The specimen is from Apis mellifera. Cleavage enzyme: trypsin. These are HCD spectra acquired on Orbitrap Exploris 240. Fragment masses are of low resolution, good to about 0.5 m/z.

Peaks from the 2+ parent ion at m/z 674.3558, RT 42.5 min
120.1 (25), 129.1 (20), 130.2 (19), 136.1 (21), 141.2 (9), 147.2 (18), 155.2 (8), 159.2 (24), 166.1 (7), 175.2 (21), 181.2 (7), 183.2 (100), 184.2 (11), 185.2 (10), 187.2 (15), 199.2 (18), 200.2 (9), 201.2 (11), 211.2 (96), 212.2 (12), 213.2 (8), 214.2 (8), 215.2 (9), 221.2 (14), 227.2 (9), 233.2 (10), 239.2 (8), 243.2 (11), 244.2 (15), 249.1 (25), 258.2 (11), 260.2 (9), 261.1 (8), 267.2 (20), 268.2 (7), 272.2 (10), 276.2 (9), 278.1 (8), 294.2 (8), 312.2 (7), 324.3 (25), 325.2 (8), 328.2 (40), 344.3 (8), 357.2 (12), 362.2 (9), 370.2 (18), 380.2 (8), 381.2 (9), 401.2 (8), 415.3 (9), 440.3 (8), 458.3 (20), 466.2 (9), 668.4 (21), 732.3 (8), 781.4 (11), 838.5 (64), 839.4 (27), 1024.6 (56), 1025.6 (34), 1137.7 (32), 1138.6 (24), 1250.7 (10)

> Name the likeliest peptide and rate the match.
PLLWGLSYGGER
Chance of being right: 0.99
Alternatives: none in contention

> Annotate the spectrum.
175.2 y1 | 668.4 y6 | 781.4 y7 | 838.5 y8 | 1024.6 y9 | 1137.7 y10 | 1250.7 y11 | 211.2 b2 | 324.3 b3 | 344.3 y3-17 | 401.2 y4-17 | 183.2 a2 | 136.1 imm(Y) | 159.2 imm(W) | 839.4 y8 M+1 | 1025.6 y9 M+1 | 1138.6 y10 M+1